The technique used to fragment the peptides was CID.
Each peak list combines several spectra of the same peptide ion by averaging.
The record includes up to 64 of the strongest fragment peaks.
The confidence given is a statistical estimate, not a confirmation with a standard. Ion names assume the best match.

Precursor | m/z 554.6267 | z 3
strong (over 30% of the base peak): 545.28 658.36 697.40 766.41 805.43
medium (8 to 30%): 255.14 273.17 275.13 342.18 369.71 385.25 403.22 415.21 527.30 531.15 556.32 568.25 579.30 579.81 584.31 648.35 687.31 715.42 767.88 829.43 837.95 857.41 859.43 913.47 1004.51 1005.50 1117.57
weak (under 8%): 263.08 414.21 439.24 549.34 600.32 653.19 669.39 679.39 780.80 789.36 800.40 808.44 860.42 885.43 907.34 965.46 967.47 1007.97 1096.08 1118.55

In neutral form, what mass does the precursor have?
1660.858 Da, where the mass equals 3 times (m/z − 1.00728).

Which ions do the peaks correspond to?
385.25	y3 +IPR
545.28	y4 +C(cam)
658.36	y5 +L
805.43	y6 +F
403.22	y6^2
965.46	y7 +C(cam)
414.21	b3 +LHY
527.30	b4 +I
584.31	b5 +G
697.40	b6 +L
857.41	b7 +C(cam)
1004.51	b8 +F
1117.57	b9 +L
255.14	y2-NH3
1118.55	y9-NH3
679.39	b6-H2O
556.32	a5
669.39	a6
829.43	a7

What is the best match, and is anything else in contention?
LHYIGLC(cam)FLC(cam)IPR 0.99

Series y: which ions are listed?
y3, y4, y5, y6 and y7.

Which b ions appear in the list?
b3, b4, b5, b6, b7, b8 and b9.